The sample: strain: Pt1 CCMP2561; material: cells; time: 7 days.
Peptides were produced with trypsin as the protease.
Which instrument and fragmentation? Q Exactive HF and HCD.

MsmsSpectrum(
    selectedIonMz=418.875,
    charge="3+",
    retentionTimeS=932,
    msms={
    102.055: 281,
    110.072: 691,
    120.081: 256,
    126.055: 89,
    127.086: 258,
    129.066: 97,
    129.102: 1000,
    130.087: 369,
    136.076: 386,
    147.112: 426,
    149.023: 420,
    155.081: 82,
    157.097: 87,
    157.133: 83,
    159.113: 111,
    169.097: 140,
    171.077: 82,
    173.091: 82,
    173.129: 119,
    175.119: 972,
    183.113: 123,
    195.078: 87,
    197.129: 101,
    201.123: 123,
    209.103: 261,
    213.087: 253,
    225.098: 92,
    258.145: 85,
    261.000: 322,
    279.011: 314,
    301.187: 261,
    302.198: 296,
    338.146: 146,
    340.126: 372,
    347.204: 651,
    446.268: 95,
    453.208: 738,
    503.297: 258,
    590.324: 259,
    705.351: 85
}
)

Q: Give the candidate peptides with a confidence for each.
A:
- HSDLPDSGVATR	99%

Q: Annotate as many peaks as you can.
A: 175.119 y1; 453.208 b4; 110.072 H immonium; 347.204 y3; 340.126 b3; 590.324 y6; 503.297 y5; 446.268 y4; 225.098 b2; 705.351 y7

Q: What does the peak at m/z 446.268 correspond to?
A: The ion observed at m/z 446.268 is y4. It represents the last 4 residues (VATR), charge 1+.

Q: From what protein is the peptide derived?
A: HSF-type DNA-binding domain-containing protein (PTTT1_LOCUS1966, A0A8J9WZE7), residues 205 to 216.

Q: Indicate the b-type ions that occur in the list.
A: b2, b3 and b4.